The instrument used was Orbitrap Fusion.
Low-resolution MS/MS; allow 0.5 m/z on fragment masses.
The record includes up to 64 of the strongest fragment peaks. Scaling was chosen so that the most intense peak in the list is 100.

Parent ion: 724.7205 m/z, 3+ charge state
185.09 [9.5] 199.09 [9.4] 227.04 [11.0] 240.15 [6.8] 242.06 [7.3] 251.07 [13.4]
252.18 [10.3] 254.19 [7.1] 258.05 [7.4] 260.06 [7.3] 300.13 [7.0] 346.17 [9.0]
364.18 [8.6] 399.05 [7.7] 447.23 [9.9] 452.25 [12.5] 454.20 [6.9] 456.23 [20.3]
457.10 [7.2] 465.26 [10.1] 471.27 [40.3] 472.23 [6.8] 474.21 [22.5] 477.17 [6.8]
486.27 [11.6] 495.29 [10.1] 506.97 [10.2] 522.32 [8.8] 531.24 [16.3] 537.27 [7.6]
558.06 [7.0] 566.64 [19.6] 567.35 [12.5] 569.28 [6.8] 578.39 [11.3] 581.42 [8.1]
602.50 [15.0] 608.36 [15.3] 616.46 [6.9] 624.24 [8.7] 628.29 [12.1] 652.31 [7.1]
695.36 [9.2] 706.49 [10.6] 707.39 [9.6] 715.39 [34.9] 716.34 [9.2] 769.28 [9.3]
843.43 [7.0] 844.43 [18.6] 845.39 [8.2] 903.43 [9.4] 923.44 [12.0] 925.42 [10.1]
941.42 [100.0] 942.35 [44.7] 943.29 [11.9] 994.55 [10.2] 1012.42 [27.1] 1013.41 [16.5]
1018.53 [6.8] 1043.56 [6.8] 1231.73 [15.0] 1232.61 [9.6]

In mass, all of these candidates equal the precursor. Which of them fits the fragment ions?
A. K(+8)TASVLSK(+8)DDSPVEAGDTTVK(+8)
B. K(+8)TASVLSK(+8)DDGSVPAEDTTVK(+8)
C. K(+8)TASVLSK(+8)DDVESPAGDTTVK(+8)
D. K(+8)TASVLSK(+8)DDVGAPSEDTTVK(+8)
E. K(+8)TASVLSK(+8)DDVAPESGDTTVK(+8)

Chosen: E (K(+8)TASVLSK(+8)DDVAPESGDTTVK(+8)). Matched ions (b and y): 10 for A, 9 for B, 13 for C, 11 for D and 18 for E.

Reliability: high
Assigned peaks:
| m/z | ion |
|---|---|
| 941.42 | y9 |
| 942.35 | y9 iso1 |
| 471.27 | y9²⁺ |
| 715.39 | y7 |
| 1012.42 | y10 |
| 474.21 | b9²⁺ |
| 456.23 | y4 |
| 844.43 | y8 |
| 1013.41 | y10 iso1 |
| 531.24 | b10²⁺ |
| 608.36 | b6 |
| 1231.73 | b12 |
| 628.29 | y6 |
| 923.44 | y9-H2O or y18-H2O²⁺ |
| 506.97 | y10²⁺ |
| 495.29 | b5 |
| 1232.61 | b12 iso1 |
| 199.09 | b4²⁺ |
| 695.36 | b7 |
| 716.34 | y7 iso1 |
| 522.32 | b10-H2O²⁺ or y15³⁺ |
| 845.39 | y8 iso1 |
| 457.10 | y4 iso1 |
| 254.19 | y2 |
| 616.46 | b12²⁺ |
| 477.17 | b5-H2O |
| 1018.53 | y20²⁺ |
| 1043.56 | b10-H2O |